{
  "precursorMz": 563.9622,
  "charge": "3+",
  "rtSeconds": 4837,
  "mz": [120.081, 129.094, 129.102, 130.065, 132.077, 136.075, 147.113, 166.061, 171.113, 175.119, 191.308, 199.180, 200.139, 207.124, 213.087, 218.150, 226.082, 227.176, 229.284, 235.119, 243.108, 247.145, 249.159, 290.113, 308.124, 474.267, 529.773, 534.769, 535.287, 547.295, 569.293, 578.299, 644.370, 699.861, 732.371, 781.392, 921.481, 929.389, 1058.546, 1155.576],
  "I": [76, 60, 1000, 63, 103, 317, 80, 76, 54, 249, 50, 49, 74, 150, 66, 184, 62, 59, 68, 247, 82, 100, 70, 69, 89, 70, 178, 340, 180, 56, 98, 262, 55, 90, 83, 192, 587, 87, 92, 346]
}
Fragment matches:
136.075  Imm-Y
171.113  int(GL)
175.119  y1
207.124  int(PH-CO)
235.119  int(PH)
290.113  int(YGS-H2O)
308.124  int(YGS)
474.267  y4
529.773  y10++
535.287  b5
569.293  y11-H2O++
578.299  y11++
644.370  y6
699.861  y14++
781.392  y15++
921.481  y9
1058.546  y10
Plausible peptides:
1. KYGSVPHGGYGLGLER (prob. 99%)
PTMs: none | Precursor mass error: +0.8 ppm | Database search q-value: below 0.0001 | Protein match: Asparagine--tRNA ligase, cytoplasmic (nars-1, Q19722) | Precursor neutral mass: 1688.865 Da | Stretches of unproven order: G3-V5, G8-Y10, G11-L12, G13-E15

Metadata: The analysed material came from Caenorhabditis elegans. Proteolysis: trypsin. The instrument was Q Exactive HF, and the fragmentation method was HCD.